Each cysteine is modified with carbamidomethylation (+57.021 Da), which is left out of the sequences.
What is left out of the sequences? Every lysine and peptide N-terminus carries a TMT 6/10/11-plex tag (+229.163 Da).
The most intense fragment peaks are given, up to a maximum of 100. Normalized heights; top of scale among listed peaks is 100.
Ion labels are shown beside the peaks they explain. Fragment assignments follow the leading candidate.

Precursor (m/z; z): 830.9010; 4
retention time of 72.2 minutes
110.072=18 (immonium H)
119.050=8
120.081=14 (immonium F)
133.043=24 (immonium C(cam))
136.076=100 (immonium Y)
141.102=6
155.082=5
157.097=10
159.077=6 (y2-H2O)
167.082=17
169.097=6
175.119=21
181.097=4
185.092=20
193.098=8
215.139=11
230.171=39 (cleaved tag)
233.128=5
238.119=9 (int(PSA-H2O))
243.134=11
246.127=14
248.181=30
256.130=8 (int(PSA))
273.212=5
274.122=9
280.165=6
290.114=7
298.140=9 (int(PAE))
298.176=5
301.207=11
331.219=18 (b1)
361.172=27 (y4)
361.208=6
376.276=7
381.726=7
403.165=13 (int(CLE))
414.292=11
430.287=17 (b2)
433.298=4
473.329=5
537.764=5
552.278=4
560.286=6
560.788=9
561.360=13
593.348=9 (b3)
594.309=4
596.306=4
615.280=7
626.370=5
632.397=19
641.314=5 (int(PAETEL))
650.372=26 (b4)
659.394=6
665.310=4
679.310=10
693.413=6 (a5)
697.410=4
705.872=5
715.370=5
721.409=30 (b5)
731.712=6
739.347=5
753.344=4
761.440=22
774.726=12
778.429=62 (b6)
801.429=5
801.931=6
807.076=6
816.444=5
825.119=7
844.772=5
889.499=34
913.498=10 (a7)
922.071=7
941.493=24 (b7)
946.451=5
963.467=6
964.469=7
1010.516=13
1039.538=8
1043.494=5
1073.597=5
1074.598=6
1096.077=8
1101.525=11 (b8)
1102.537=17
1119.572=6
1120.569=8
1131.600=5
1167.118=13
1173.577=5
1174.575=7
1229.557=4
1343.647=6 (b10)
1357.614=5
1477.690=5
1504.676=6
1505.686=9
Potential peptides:
- TVYGAGYCLELPAETELHQHADQFPSAS (90%)
Molecular formula: C144[13C]4H219N36[15N]O48S; Theoretical neutral mass: 3319.5658 Da; Mass error: +2.7 ppm; Share of listed intensity explained: 43%; Bonds covered: 10 of 27; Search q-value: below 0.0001; Protein match: DNA-binding dual master transcriptional regulator RpaA (rpaA, Q31S42); Protein positions: 222-249; Protein's organism: Synechococcus elongatus

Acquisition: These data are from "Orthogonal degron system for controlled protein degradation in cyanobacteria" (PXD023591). Sample: Synechococcus elongatus PCC 7942 = FACHB-805. Sample details: strain: PCC 7942; method: TMT labelling, nanoLC-MS/MS Q Exactive HF-X, HCD DDA; mixed conditions: uninduced, 2 h induced, 4 h induced degron system (3 replicates each). Protein digestion was performed with trypsin.